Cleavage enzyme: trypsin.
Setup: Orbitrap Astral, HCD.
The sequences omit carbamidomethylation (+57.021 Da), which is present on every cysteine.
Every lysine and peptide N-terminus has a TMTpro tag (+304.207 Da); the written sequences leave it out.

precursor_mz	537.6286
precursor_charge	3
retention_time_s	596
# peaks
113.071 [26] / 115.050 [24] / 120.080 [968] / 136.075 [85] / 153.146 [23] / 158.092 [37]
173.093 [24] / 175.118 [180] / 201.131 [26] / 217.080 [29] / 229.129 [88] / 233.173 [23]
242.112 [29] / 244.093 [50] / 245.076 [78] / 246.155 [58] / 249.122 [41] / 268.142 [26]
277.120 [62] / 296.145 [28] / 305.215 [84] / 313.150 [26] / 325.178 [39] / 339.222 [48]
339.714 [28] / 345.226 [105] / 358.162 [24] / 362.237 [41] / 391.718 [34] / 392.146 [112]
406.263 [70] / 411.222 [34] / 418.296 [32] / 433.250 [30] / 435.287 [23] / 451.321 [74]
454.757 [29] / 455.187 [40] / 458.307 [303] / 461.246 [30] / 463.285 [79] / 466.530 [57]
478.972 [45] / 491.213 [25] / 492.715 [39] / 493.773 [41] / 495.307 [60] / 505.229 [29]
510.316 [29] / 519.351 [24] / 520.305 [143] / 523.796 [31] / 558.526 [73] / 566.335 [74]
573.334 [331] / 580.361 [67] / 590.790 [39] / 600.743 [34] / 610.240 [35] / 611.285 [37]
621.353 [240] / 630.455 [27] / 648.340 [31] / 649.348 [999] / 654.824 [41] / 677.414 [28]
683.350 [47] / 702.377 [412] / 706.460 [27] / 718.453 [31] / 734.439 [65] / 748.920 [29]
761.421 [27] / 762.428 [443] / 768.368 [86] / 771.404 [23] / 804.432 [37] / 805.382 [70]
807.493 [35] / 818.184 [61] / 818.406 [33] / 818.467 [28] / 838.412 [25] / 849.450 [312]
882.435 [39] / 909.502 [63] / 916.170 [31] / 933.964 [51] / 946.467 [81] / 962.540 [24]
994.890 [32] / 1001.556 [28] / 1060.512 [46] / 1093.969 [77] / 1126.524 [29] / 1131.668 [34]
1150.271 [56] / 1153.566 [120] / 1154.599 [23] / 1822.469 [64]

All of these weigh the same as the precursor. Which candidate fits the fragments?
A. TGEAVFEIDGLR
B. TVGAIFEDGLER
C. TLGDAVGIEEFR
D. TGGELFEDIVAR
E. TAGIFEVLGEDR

Candidate D. The b and y ions that match come to 9 for A, 2 for B, 5 for C, 15 for D and 2 for E.

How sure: 0.99
Peak assignments:
- int GG, 115.050
- imm(F), 120.080
- y1-NH3, 158.092
- y1, 175.118
- int ED-CO, 217.080
- y2-NH3, 229.129
- int GGE, 244.093
- int ED, 245.076
- y2, 246.155
- int FE-CO, 249.122
- int FE, 277.120
- cleaved tag, 305.215
- y3, 345.226
- int EDI, 358.162
- int FED, 392.146
- b1, 406.263
- a2, 435.287
- y4, 458.307
- b2, 463.285
- int LFED, 505.229
- b3, 520.305
- y5, 573.334
- a4, 621.353
- b4, 649.348
- y6, 702.377
- a5, 734.439
- b5, 762.428
- y7, 849.450
- b6, 909.502
- y8, 962.540
- b8, 1153.566